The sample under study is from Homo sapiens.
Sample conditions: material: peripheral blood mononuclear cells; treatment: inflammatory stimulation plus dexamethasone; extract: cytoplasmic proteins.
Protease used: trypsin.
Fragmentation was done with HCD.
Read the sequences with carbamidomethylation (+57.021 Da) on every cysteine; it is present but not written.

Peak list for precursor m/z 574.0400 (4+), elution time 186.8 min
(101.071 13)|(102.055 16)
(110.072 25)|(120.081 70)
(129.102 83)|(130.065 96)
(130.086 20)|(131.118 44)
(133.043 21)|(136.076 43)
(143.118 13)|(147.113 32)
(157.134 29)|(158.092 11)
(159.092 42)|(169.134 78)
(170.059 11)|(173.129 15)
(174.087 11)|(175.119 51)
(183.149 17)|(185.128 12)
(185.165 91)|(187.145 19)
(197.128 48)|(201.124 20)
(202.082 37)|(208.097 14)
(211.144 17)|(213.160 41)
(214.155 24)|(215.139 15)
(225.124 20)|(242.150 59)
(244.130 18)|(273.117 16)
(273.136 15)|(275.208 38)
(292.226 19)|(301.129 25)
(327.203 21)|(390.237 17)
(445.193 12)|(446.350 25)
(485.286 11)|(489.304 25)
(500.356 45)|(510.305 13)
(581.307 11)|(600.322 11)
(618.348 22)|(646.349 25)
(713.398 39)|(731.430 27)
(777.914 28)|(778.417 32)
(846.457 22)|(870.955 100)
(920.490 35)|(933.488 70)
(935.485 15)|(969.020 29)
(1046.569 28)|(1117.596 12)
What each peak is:
mz,ion
147.113,y1
275.208,y2
390.237,y3
489.304,y4
618.348,y5
731.430,y6
846.457,y7
933.488,y8
1046.569,y9
213.160,b2
327.203,b3
129.102,y1-H2O
130.086,y1-NH3
185.165,a2
445.193,internal SDIE
102.055,Imm-E
133.043,Imm-C(cam)
159.092,Imm-W
Match: LVNWSCTLN[+0.9840]SAISDIEVDKK
Probability correct: 85%
Alternatives: LVN[+0.9840]WSCTLNSAISDIEVDKK 10%
The fragments leave the site open.
Formula: C99H161N25O35S | Precursor error: +0.1 ppm | Matched intensity: 32% | Protein's organism: Homo sapiens